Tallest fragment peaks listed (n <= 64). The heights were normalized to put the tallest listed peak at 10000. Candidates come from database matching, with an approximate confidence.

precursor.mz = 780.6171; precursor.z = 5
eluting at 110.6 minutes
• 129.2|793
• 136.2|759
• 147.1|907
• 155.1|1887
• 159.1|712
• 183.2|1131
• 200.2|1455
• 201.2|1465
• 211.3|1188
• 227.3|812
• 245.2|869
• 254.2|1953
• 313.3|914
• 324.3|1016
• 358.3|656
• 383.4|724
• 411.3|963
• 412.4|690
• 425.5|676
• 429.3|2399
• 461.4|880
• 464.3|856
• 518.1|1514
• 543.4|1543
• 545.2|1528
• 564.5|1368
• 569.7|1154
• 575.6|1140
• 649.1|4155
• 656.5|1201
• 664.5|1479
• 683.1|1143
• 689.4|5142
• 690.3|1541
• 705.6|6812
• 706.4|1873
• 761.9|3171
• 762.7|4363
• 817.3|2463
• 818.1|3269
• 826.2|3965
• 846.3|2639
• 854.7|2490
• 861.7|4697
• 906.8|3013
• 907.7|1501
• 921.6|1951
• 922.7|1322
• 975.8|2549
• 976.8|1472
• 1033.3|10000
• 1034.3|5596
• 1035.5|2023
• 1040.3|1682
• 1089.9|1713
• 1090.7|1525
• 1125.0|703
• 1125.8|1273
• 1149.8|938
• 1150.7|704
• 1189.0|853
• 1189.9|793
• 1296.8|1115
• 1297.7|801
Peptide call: PGVPLISPPPHHDIYSIEDLAQLIFDLHQINPNAK
Chance of being right: 99%
Mods: none
Molecular formula: C180H276N46O51
Theoretical neutral mass: 3898.0418 Da
Matched intensity: 61%
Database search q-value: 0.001
Annotated peaks: 1033.3 b19^2 | 705.6 y12^2 | 689.4 b19^3 | 861.7 y15^2 | 649.1 y11^2 | 826.2 y14^2 | 761.9 y13^2 | 975.8 y17^2 or b18^2 | 854.7 b16^2 | 429.3 y4 | 254.2 b3 | 921.6 y8 | 155.1 b2 | 1089.9 b20^2 | 1040.3 y18^2 | 543.4 y5 | 518.1 y9^2 | 664.5 b7 | 201.2 y2-NH3 | 200.2 y2-H2O | 922.7 y8 iso1 | 656.5 y6 | 575.6 y10^2 | 1296.8 y11 | 411.3 y4-H2O | 1149.8 y10 | 147.1 y1 | 461.4 y8^2 | 464.3 b5 | 1297.7 y11 iso1 | 129.2 y1-H2O | 136.2 Imm-Y | 1150.7 y10 iso1 | 1125.0 b21^2

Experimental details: Biological source: Arabidopsis thaliana. Conditions of this sample: material: seedlings; time: 10 days old. The proteins had been digested by trypsin. Measured on Orbitrap Fusion. Fragment masses are of low resolution, good to about 0.5 m/z.